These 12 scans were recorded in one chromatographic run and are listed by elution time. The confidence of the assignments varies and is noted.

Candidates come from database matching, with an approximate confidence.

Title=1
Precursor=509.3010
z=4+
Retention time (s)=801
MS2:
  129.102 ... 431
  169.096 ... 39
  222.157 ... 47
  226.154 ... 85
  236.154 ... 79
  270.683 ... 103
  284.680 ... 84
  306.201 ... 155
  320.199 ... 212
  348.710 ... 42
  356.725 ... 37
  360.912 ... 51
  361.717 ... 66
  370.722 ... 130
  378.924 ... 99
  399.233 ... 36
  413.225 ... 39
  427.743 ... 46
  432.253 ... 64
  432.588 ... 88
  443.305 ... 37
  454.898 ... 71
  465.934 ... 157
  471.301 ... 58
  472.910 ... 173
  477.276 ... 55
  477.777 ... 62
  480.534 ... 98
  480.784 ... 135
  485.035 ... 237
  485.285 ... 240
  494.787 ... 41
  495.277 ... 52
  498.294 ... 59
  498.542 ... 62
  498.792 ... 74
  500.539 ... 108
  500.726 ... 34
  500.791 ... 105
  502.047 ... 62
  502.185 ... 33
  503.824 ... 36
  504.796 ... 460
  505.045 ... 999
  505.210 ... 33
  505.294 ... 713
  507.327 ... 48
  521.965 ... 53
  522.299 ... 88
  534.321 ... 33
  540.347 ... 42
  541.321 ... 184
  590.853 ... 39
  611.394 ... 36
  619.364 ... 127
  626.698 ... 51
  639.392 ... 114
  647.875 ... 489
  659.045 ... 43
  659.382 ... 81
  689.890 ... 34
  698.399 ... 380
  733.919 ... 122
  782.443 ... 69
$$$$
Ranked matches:
  KKSVPASNAIAYKAGLIFR | 45%
Interpreted peaks:
m/z 129.102: b2^2
m/z 222.157: b4^2
m/z 270.683: b5^2
m/z 306.201: b6^2
m/z 443.305: b4
m/z 477.276: b14^3
m/z 498.792: b10^2
m/z 504.796: prec-H2O^4
m/z 505.045: prec-NH3^4
m/z 505.294: prec-NH3^4 M+1
m/z 534.321: b11^2
m/z 540.347: b5
m/z 611.394: b6
m/z 659.382: y6-NH3
m/z 698.399: b7

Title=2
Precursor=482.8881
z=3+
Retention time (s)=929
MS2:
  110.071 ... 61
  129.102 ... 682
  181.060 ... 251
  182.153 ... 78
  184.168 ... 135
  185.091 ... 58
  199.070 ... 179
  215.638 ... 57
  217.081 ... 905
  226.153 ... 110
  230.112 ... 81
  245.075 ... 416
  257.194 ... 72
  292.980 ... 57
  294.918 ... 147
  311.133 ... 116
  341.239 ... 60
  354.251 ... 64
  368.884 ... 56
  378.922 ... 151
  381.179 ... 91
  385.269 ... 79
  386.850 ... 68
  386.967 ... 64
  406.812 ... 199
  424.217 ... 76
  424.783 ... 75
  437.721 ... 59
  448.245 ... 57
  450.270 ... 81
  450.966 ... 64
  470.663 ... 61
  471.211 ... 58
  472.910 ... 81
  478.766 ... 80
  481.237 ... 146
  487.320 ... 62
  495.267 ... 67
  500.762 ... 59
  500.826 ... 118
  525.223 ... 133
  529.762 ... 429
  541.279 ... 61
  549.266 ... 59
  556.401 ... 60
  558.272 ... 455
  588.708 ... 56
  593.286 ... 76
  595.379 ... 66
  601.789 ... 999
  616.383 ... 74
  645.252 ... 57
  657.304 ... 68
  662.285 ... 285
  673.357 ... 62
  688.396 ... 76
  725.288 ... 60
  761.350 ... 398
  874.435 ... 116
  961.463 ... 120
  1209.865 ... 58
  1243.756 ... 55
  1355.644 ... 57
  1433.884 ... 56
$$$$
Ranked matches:
  TDDGPSLGAQDQRS | 90%
Matched intensity: 32%
Backbone bonds with an ion: 6 of 13
Source protein: Ciliary microtubule inner protein 4 (CIMIP4, O43247)
Interpreted peaks:
m/z 199.070: b2-H2O
m/z 217.081: b2
m/z 381.179: y7^2
m/z 437.721: y8^2
m/z 481.237: y9^2
m/z 529.762: y10^2
m/z 549.266: y11-H2O^2
m/z 558.272: y11^2
m/z 761.350: y7
m/z 874.435: y8
m/z 961.463: y9

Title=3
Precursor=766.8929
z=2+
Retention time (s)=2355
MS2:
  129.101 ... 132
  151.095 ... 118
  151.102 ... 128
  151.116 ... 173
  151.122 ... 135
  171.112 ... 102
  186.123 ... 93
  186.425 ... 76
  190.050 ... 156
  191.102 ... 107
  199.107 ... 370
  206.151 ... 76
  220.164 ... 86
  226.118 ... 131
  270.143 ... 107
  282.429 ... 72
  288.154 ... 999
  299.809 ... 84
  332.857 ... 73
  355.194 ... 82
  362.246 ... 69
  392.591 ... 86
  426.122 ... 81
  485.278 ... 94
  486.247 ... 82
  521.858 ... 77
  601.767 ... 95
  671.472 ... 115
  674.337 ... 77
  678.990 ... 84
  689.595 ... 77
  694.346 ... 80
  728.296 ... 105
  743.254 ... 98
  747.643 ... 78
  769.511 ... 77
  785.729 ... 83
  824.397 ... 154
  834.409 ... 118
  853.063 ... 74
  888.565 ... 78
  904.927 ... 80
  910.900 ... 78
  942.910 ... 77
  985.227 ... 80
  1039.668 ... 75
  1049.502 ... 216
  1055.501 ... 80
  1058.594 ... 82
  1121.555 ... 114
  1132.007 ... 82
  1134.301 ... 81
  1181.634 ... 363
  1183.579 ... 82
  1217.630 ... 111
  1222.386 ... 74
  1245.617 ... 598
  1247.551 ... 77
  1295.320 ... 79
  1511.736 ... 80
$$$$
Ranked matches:
  GKPEPPAM[+15.9949]PQPVPTA | 90%
Matched intensity: 38%
Backbone bonds with an ion: 6 of 14
Source protein: Small ribosomal subunit protein uS3 (RPS3, P23396)
Interpreted peaks:
m/z 186.123: b2
m/z 191.102: y2
m/z 270.143: y3-H2O
m/z 288.154: y3
m/z 355.194: int. KPE
m/z 824.397: b8
m/z 1049.502: b10
m/z 1121.555: y11
m/z 1181.634: b12-CH4SO
m/z 1217.630: a12
m/z 1245.617: b12

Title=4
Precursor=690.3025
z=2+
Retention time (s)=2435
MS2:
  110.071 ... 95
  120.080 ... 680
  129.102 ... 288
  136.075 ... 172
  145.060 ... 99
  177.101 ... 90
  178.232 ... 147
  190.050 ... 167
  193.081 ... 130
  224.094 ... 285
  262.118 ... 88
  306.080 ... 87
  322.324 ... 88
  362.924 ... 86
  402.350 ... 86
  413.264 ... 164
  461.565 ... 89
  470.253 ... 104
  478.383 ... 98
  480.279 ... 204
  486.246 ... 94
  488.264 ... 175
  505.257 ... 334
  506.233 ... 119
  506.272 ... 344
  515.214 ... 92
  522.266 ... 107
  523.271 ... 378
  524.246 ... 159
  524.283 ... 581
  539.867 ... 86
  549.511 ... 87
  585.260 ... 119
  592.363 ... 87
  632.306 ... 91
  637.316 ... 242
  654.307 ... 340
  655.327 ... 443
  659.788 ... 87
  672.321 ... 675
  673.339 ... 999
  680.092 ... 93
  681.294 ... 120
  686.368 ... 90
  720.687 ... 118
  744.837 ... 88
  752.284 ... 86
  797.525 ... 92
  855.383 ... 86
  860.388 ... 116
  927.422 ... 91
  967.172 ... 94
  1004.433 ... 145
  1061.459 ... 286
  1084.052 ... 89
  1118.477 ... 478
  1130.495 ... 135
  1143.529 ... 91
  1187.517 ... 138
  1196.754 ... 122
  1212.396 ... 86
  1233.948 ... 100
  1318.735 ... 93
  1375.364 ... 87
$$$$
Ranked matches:
  GGFGGGSFRGSYGSS | 90%
Matched intensity: 22%
Backbone bonds with an ion: 6 of 14
Source protein: Keratin, type I cytoskeletal 10 (KRT10, P13645)
Interpreted peaks:
m/z 120.080: F immonium
m/z 136.075: Y immonium
m/z 193.081: y2
m/z 262.118: b3
m/z 585.260: b13-H2O^2
m/z 681.294: prec-H2O^2
m/z 860.388: y8
m/z 1004.433: y10
m/z 1061.459: y11
m/z 1118.477: y12
m/z 1130.495: b12
m/z 1187.517: b13

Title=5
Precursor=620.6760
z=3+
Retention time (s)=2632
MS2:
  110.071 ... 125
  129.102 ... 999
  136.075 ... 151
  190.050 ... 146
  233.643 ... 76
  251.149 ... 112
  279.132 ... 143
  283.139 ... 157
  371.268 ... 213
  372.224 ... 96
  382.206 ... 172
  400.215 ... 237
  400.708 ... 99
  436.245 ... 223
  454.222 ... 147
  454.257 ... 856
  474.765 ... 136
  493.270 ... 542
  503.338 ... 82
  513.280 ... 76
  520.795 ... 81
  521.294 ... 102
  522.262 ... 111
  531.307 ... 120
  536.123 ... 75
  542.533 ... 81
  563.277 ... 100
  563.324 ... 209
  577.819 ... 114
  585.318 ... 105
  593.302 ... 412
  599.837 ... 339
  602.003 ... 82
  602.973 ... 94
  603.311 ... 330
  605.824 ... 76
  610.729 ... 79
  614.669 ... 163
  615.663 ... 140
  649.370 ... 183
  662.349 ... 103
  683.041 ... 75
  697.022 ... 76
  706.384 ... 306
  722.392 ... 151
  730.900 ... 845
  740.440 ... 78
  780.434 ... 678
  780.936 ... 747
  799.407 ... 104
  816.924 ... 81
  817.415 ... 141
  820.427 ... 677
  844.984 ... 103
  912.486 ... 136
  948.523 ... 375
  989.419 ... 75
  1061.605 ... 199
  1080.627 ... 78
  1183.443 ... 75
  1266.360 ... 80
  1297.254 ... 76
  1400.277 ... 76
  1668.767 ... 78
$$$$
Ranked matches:
  GDKVYVHLKNLASRPY | 99%
Matched intensity: 58%
Backbone bonds with an ion: 12 of 15
Source protein: Ceruloplasmin (CP, P00450)
Interpreted peaks:
m/z 110.071: H immonium
m/z 136.075: Y immonium
m/z 251.149: int. HL
m/z 279.132: y2
m/z 283.139: b3-H2O
m/z 372.224: a4
m/z 382.206: b4-H2O
m/z 400.215: b4
m/z 474.765: y8^2
m/z 513.280: int. YVHL
m/z 520.795: b9^2
m/z 521.294: b9^2 M+1
m/z 522.262: y4
m/z 531.307: y9^2
m/z 563.277: b5
m/z 563.324: y14^3
m/z 577.819: b10^2
m/z 593.302: y5
m/z 599.837: y10^2
m/z 614.669: prec-H2O^3
m/z 649.370: y11^2
m/z 662.349: b6
m/z 706.384: y6
m/z 722.392: y12-NH3^2
m/z 730.900: y12^2
m/z 780.434: y13^2
m/z 780.936: y13^2 M+1
m/z 799.407: b7
m/z 820.427: y7
m/z 912.486: b8
m/z 948.523: y8
m/z 1061.605: y9

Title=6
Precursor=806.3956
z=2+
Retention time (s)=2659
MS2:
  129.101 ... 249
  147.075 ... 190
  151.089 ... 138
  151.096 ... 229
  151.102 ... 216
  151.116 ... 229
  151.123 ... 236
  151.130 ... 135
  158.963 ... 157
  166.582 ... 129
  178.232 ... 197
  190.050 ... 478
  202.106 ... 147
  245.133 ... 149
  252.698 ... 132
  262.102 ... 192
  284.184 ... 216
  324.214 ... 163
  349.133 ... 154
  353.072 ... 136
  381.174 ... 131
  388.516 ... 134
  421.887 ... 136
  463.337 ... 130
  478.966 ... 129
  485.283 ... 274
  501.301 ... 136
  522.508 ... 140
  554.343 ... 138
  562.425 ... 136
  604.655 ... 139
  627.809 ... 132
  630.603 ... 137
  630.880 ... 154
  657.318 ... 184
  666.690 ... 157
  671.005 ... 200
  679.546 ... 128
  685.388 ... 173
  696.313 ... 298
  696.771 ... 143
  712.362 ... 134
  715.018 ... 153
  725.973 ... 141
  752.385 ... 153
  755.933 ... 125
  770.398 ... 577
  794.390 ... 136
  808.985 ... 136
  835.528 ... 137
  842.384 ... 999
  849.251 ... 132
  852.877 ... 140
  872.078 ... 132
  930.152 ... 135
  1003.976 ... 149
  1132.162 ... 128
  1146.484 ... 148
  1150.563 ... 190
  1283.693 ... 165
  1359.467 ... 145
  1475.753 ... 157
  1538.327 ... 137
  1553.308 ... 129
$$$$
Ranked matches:
  GVQKEDIPPADLSDQ | 90%
Matched intensity: 26%
Backbone bonds with an ion: 6 of 14
Source protein: Complement C3 (C3, P01024)
Interpreted peaks:
m/z 129.101: a2
m/z 147.075: y1
m/z 262.102: y2
m/z 349.133: y3
m/z 381.174: int. PPAD
m/z 657.318: b6
m/z 752.385: b7-H2O
m/z 770.398: b7
m/z 842.384: y8
m/z 1150.563: b11

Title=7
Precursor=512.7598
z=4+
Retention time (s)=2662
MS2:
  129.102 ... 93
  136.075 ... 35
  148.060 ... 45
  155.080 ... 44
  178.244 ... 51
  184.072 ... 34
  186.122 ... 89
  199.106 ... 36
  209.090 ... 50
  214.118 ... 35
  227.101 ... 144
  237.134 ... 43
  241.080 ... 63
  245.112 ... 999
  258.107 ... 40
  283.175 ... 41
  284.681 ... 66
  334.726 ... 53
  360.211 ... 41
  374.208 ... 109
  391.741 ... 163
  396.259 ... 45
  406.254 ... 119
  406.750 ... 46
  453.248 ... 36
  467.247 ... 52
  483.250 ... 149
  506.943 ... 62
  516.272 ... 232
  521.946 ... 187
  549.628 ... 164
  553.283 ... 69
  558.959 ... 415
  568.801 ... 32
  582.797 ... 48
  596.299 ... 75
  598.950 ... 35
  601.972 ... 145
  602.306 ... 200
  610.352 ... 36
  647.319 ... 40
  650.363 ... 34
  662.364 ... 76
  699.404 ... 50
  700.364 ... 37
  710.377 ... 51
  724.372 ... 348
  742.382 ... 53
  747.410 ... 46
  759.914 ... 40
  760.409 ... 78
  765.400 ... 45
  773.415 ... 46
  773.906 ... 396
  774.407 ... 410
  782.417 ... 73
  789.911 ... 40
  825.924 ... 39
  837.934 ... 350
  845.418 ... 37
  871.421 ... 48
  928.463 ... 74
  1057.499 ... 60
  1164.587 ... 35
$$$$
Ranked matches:
  PGKIDVHWTRAGEVQEPE | 99%
Matched intensity: 63%
Backbone bonds with an ion: 11 of 17
Source protein: Zinc-alpha-2-glycoprotein (AZGP1, P25311)
Interpreted peaks:
m/z 148.060: y1
m/z 155.080: b2
m/z 186.122: int. GK
m/z 227.101: y2-H2O
m/z 237.134: int. VH
m/z 245.112: y2
m/z 258.107: int. QE
m/z 283.175: b3
m/z 374.208: b7^2
m/z 396.259: b4
m/z 467.247: b8^2
m/z 483.250: b13^3
m/z 516.272: b14^3
m/z 558.959: b15^3
m/z 601.972: b16^3
m/z 602.306: b16^3 M+1
m/z 610.352: b6
m/z 724.372: b13^2
m/z 747.410: b7
m/z 773.906: b14^2
m/z 774.407: b14^2 M+1
m/z 837.934: b15^2

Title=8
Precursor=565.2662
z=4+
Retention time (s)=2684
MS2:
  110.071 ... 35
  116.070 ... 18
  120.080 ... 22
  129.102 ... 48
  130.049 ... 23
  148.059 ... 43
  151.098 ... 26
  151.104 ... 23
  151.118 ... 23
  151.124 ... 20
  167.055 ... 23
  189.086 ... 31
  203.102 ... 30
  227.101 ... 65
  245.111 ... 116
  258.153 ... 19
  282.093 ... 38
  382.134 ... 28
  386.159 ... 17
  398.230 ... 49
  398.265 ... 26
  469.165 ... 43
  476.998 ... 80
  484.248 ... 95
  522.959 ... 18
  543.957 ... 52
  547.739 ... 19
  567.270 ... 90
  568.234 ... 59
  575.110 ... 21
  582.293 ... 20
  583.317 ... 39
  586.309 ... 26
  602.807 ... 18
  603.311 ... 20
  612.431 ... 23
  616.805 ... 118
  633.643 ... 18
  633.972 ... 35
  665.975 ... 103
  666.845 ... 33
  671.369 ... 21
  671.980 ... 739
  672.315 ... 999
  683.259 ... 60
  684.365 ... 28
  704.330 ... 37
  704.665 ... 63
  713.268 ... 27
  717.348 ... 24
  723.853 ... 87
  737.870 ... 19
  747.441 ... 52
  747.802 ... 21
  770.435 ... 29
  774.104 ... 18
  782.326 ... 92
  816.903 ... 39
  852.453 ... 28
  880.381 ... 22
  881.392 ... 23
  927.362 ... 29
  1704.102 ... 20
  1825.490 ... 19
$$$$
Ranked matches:
  ENKENGSVGVKNSMENGRPPD | 45%
Interpreted peaks:
m/z 484.248: y4
m/z 672.315: b6
m/z 737.870: b14^2

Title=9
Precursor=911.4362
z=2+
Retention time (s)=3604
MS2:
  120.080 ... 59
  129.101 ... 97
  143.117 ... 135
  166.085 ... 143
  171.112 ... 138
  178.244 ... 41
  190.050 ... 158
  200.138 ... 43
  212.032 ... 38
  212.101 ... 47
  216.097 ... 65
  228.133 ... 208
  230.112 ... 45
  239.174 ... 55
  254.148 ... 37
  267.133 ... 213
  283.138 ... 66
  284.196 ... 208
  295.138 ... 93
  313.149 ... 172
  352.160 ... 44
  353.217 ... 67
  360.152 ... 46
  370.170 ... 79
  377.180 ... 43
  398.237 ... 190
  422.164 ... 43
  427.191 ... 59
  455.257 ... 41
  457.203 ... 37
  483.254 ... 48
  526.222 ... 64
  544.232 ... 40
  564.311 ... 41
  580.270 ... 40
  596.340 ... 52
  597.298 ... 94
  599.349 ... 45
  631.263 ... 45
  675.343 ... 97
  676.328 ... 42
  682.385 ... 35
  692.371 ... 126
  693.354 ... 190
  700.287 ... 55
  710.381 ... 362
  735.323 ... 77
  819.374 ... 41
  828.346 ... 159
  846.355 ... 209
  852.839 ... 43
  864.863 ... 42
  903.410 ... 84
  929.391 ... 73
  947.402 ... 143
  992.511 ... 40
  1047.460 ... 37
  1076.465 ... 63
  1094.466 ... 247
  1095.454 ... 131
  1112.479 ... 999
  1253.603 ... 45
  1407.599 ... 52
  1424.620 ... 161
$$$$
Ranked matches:
  GILNPSQPGQSSSSSQTF | 90%
Matched intensity: 68%
Backbone bonds with an ion: 8 of 17
Source protein: Corneodesmosin (CDSN, Q15517)
Interpreted peaks:
m/z 120.080: F immonium
m/z 143.117: a2
m/z 166.085: y1
m/z 171.112: b2
m/z 200.138: int. LN-CO
m/z 212.101: int. NP
m/z 216.097: int. SQ
m/z 228.133: int. LN
m/z 230.112: int. QT
m/z 267.133: y2
m/z 283.138: int. QPG
m/z 284.196: b3
m/z 295.138: int. PSQ-H2O
m/z 313.149: int. PSQ
m/z 360.152: int. GQSS
m/z 370.170: int. SQPG
m/z 377.180: y3-H2O
m/z 398.237: b4
m/z 427.191: int. NPSQ
m/z 457.203: int. PGQSS
m/z 544.232: int. PGQSSS
m/z 564.311: b6-H2O
m/z 682.385: a7
m/z 692.371: b7-H2O
m/z 693.354: b7-NH3
m/z 710.381: b7
m/z 992.511: b10
m/z 1094.466: y11-H2O
m/z 1095.454: y11-NH3
m/z 1112.479: y11
m/z 1253.603: b13
m/z 1407.599: y14-NH3
m/z 1424.620: y14

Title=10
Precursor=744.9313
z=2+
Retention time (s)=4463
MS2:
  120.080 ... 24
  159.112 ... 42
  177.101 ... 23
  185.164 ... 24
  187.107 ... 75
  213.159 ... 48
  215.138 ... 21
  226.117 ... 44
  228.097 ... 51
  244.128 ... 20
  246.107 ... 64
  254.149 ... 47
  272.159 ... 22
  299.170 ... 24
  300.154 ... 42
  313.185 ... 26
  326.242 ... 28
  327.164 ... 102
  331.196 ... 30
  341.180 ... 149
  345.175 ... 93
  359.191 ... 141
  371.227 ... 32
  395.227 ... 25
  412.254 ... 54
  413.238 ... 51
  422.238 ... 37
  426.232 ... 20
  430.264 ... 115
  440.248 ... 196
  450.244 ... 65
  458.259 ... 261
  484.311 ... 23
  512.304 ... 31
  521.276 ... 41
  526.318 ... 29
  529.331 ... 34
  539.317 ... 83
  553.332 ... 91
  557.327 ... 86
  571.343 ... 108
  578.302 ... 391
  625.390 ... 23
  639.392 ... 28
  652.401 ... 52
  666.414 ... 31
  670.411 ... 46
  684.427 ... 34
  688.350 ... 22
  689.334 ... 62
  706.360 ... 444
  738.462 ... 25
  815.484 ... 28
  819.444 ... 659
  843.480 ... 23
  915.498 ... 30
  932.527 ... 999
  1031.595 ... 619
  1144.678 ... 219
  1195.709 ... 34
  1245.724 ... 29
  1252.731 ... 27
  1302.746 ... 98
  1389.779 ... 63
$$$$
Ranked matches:
  VSGTLVLLQGARGFA | 99%
Matched intensity: 86%
Backbone bonds with an ion: 13 of 14
Source protein: Monocyte differentiation antigen CD14 (CD14, P08571)
Interpreted peaks:
m/z 120.080: F immonium
m/z 159.112: a2
m/z 185.164: int. LV-CO
m/z 187.107: b2
m/z 213.159: int. LV
m/z 215.138: int. TL
m/z 226.117: b3-H2O
m/z 228.097: int. SGT-H2O
m/z 244.128: b3
m/z 246.107: int. SGT
m/z 254.149: int. GTL-H2O
m/z 272.159: int. GTL
m/z 299.170: int. LQG
m/z 326.242: int. LVL
m/z 327.164: b4-H2O
m/z 345.175: b4
m/z 359.191: int. SGTL
m/z 371.227: int. GTLV
m/z 412.254: int. LLQG
m/z 430.264: a5
m/z 440.248: b5-H2O
m/z 450.244: y4
m/z 458.259: b5
m/z 521.276: y5
m/z 529.331: a6
m/z 539.317: b6-H2O
m/z 557.327: b6
m/z 578.302: y6
m/z 652.401: b7-H2O
m/z 670.411: b7
m/z 689.334: y7-NH3
m/z 706.360: y7
m/z 819.444: y8
m/z 915.498: y9-NH3
m/z 932.527: y9
m/z 1031.595: y10
m/z 1144.678: y11
m/z 1195.709: b12
m/z 1245.724: y12
m/z 1252.731: b13
m/z 1302.746: y13
m/z 1389.779: y14

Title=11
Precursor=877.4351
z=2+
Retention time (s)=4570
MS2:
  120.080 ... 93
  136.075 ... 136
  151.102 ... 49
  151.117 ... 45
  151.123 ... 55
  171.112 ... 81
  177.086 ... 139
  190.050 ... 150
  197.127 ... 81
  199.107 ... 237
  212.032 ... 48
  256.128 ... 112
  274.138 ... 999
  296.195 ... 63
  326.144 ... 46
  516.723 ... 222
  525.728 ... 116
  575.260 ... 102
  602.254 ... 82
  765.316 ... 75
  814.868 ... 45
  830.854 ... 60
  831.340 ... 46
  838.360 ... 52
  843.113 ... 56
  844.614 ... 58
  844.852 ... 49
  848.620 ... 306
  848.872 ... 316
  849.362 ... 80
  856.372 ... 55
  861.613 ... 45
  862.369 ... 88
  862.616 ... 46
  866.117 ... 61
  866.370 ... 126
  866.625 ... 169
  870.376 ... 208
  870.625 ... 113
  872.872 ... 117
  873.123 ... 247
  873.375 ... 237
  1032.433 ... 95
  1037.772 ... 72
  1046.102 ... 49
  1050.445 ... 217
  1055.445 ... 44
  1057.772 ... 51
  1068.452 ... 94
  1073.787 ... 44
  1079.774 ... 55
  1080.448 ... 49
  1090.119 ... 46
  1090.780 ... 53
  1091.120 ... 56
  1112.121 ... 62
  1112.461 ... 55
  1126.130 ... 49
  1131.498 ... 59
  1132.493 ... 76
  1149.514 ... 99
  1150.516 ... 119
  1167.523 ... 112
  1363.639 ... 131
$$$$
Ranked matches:
  YPNNFETTTVITVPTG | 90%
Matched intensity: 37%
Backbone bonds with an ion: 6 of 15
Source protein: Complement C1r subcomponent (C1R, P00736)
Interpreted peaks:
m/z 120.080: F immonium
m/z 136.075: Y immonium
m/z 177.086: y2
m/z 256.128: y3-H2O
m/z 274.138: y3
m/z 326.144: int. PNN
m/z 602.254: int. PNNFE
m/z 765.316: b6
m/z 838.360: a7
m/z 866.370: b7
m/z 1050.445: b9-H2O
m/z 1068.452: b9
m/z 1149.514: b10-H2O
m/z 1150.516: b10-H2O M+1
m/z 1167.523: b10
m/z 1363.639: b12-H2O

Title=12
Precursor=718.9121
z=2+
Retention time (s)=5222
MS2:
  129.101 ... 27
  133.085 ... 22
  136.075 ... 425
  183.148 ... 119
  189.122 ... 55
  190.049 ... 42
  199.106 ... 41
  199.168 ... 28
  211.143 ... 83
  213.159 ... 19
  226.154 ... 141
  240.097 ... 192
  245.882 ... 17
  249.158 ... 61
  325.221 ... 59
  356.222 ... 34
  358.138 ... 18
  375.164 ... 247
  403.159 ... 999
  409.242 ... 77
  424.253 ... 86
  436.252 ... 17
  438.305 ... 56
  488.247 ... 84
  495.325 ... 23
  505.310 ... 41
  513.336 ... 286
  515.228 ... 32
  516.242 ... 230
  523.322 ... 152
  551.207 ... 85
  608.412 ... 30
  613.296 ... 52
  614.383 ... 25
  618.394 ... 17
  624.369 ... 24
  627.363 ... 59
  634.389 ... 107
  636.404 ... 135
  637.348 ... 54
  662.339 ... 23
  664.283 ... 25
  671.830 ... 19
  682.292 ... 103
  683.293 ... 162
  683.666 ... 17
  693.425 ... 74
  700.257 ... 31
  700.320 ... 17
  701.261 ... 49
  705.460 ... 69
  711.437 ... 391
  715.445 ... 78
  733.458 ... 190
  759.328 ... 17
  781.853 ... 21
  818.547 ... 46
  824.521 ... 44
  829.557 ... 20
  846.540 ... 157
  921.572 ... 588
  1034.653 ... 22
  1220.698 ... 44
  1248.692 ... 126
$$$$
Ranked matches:
  [-17.0265]-QQYLPLPTPKVIG | 99%
Matched intensity: 75%
Backbone bonds with an ion: 8 of 12
Source protein: Heat shock 70 kDa protein 13 (HSPA13, P48723)
Interpreted peaks:
m/z 136.075: Y immonium
m/z 183.148: int. LP-CO
m/z 189.122: y2
m/z 199.106: int. PT
m/z 211.143: int. LP
m/z 213.159: int. VI
m/z 226.154: int. PK
m/z 240.097: b2
m/z 325.221: int. PKV
m/z 356.222: y7^2
m/z 375.164: a3
m/z 403.159: b3
m/z 409.242: int. PLPT
m/z 424.253: int. PTPK
m/z 438.305: int. PKVI
m/z 488.247: a4
m/z 513.336: y5
m/z 516.242: b4
m/z 523.322: int. PTPKV
m/z 613.296: b5
m/z 614.383: y6
m/z 634.389: int. PLPTPK
m/z 636.404: int. PTPKVI
m/z 693.425: y7-H2O
m/z 711.437: y7
m/z 824.521: y8
m/z 921.572: y9
m/z 1034.653: y10
m/z 1220.698: a11
m/z 1248.692: b11

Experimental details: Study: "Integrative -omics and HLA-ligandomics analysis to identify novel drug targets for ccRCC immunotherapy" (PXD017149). Source organism: Homo sapiens. Recorded for this sample: material: tumor tissue; clinical group: clear cell renal cell carcinoma; extract: HLA class II peptides (Tü39 and L243 immunoprecipitation). Sample preparation did not include digestion with a protease. Fragmentation: HCD; instrument: LTQ Orbitrap.